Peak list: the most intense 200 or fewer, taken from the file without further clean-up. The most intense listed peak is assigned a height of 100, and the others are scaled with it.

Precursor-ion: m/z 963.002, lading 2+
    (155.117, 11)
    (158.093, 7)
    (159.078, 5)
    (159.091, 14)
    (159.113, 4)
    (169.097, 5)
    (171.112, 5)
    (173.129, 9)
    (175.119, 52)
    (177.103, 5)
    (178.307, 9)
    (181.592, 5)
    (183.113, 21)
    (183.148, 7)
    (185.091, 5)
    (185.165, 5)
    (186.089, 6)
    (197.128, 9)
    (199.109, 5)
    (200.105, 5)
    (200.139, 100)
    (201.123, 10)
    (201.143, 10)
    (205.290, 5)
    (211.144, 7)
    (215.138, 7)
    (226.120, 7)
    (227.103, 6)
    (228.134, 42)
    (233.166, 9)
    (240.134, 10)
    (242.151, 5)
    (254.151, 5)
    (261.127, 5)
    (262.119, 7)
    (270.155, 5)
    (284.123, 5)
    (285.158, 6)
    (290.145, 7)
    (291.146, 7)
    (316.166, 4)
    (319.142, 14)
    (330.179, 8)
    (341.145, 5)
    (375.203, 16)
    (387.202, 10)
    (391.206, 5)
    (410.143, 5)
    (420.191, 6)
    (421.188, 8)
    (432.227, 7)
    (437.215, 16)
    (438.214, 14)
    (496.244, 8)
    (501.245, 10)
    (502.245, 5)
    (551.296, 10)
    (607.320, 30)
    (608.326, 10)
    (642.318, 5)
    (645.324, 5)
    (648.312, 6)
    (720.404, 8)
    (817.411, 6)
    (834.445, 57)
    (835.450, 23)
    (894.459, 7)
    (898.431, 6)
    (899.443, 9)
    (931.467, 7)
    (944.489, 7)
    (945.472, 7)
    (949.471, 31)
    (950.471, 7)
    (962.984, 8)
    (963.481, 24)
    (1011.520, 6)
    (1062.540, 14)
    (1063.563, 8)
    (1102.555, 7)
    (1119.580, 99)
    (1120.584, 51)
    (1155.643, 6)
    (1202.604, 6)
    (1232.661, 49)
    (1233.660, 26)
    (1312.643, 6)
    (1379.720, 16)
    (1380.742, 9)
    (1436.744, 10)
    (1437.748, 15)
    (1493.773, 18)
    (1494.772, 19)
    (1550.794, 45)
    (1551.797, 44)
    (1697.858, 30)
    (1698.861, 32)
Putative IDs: {"NIFGGGFLGLDNIGLFDR": "tentative, 50%", "NIFGGGFLGLDNIGIFDR": "tentative, 50%"}
Matched peaks under the best match:
m/z 200.139: a2+
m/z 1119.580: y10+
m/z 834.445: y7+
m/z 175.119: y1+
m/z 1120.584: y10+ M+1
m/z 1232.661: y11+
m/z 1550.794: y15+
m/z 1551.797: y15+ M+1
m/z 228.134: b2+
m/z 1698.861: y16+ M+1
m/z 949.471: y8+
m/z 1697.858: y16+
m/z 607.320: y5+
m/z 1233.660: y11+ M+1
m/z 835.450: y7+ M+1
m/z 1494.772: y14+ M+1
m/z 1493.773: y14+
m/z 375.203: b3+
m/z 1379.720: y12+
m/z 437.215: y3+
m/z 1437.748: y13+ M+1
m/z 319.142: internal FGGG
m/z 201.143: a2+ M+1
m/z 1436.744: y13+
m/z 608.326: y5+ M+1
m/z 720.404: y6+
m/z 1102.555: y10-NH3+
m/z 432.227: b4+
m/z 158.093: y1-NH3+
m/z 290.145: y2+
m/z 950.471: y8+ M+1
m/z 931.467: y8-H2O+
m/z 262.119: internal FGG
m/z 420.191: y3-NH3+
m/z 817.411: y7-NH3+
m/z 171.112: internal LG

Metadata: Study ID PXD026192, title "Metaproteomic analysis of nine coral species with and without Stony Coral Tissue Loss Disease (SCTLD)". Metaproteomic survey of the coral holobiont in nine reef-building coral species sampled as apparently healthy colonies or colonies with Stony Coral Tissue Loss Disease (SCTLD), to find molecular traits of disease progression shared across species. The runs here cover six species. The sample: organism: Pseudodiploria strigosa; material: coral nubbin (tissue with skeleton). Digestion: trypsin. Recorded on Orbitrap Fusion Lumos.